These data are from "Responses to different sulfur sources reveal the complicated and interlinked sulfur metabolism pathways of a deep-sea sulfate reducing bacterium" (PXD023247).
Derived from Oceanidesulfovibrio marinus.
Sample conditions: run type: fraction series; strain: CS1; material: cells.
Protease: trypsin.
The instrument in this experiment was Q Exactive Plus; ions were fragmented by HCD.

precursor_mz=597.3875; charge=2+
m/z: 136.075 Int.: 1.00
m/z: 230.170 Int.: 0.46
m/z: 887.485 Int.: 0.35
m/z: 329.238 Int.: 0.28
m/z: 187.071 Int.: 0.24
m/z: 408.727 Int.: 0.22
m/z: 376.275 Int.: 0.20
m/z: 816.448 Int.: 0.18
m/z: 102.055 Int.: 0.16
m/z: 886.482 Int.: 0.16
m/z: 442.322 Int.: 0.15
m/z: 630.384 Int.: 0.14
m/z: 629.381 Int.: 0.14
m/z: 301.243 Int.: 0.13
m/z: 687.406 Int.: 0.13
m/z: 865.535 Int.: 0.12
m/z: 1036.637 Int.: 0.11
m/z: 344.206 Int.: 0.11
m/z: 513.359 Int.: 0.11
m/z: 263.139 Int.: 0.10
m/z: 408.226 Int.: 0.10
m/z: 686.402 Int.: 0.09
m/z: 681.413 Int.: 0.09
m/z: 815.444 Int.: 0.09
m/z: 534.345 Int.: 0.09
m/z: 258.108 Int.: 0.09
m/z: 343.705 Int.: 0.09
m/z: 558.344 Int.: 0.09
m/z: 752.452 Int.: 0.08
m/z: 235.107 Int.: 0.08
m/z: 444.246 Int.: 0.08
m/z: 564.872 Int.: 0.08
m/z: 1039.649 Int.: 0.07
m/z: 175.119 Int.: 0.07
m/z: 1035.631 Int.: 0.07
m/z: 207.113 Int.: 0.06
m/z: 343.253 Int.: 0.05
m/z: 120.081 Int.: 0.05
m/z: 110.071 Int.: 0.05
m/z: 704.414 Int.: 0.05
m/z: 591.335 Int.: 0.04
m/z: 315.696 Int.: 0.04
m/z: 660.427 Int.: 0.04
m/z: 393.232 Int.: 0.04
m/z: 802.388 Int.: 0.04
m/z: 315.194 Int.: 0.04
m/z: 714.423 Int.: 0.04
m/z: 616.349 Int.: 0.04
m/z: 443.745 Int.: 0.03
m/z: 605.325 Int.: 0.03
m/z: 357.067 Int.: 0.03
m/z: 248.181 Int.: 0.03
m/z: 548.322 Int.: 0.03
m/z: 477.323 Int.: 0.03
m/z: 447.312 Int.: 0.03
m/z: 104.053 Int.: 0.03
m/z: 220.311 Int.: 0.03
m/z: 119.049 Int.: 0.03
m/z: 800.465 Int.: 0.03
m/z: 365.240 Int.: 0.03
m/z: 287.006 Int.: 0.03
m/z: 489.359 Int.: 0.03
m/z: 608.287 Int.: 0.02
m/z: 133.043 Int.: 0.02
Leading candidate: (+229.16)-VLAFGTK(+229.16)
Assignment confidence: 0.99
Modifications: a TMT 6/10/11-plex tag on the N-terminus and a TMT 6/10/11-plex tag on K7
Precursor mass error: +1.6 ppm
Backbone bonds with an ion: 6 of 6
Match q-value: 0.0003
Protein's organism: Oceanidesulfovibrio marinus
Residues the ladder does not order: none
Interpreted peaks:
m/z: 136.075 Int.: 1.00 n/a
m/z: 230.170 Int.: 0.46 whole tag
m/z: 887.485 Int.: 0.35 n/a
m/z: 329.238 Int.: 0.28 b1
m/z: 187.071 Int.: 0.24 n/a
m/z: 408.727 Int.: 0.22 n/a
m/z: 376.275 Int.: 0.20 y1
m/z: 816.448 Int.: 0.18 n/a
m/z: 102.055 Int.: 0.16 n/a
m/z: 886.482 Int.: 0.16 n/a
m/z: 442.322 Int.: 0.15 b2
m/z: 630.384 Int.: 0.14 n/a
m/z: 629.381 Int.: 0.14 n/a
m/z: 301.243 Int.: 0.13 a1
m/z: 687.406 Int.: 0.13 n/a
m/z: 865.535 Int.: 0.12 y6
m/z: 1036.637 Int.: 0.11 n/a
m/z: 344.206 Int.: 0.11 n/a
m/z: 513.359 Int.: 0.11 b3
m/z: 263.139 Int.: 0.10 n/a
m/z: 408.226 Int.: 0.10 n/a
m/z: 686.402 Int.: 0.09 n/a
m/z: 681.413 Int.: 0.09 y4
m/z: 815.444 Int.: 0.09 n/a
m/z: 534.345 Int.: 0.09 y3
m/z: 258.108 Int.: 0.09 n/a
m/z: 343.705 Int.: 0.09 n/a
m/z: 558.344 Int.: 0.09 n/a
m/z: 752.452 Int.: 0.08 y5
m/z: 235.107 Int.: 0.08 n/a
m/z: 444.246 Int.: 0.08 n/a
m/z: 564.872 Int.: 0.08 n/a
m/z: 1039.649 Int.: 0.07 n/a
m/z: 175.119 Int.: 0.07 n/a
m/z: 1035.631 Int.: 0.07 n/a
m/z: 207.113 Int.: 0.06 n/a
m/z: 343.253 Int.: 0.05 n/a
m/z: 120.081 Int.: 0.05 imm F
m/z: 110.071 Int.: 0.05 n/a
m/z: 704.414 Int.: 0.05 n/a
m/z: 591.335 Int.: 0.04 n/a
m/z: 315.696 Int.: 0.04 n/a
m/z: 660.427 Int.: 0.04 b4
m/z: 393.232 Int.: 0.04 n/a
m/z: 802.388 Int.: 0.04 n/a
m/z: 315.194 Int.: 0.04 n/a
m/z: 714.423 Int.: 0.04 n/a
m/z: 616.349 Int.: 0.04 n/a
m/z: 443.745 Int.: 0.03 n/a
m/z: 605.325 Int.: 0.03 n/a
m/z: 357.067 Int.: 0.03 n/a
m/z: 248.181 Int.: 0.03 n/a
m/z: 548.322 Int.: 0.03 n/a
m/z: 477.323 Int.: 0.03 y2
m/z: 447.312 Int.: 0.03 n/a
m/z: 104.053 Int.: 0.03 n/a
m/z: 220.311 Int.: 0.03 n/a
m/z: 119.049 Int.: 0.03 n/a
m/z: 800.465 Int.: 0.03 n/a
m/z: 365.240 Int.: 0.03 n/a
m/z: 287.006 Int.: 0.03 n/a
m/z: 489.359 Int.: 0.03 n/a
m/z: 608.287 Int.: 0.02 n/a
m/z: 133.043 Int.: 0.02 n/a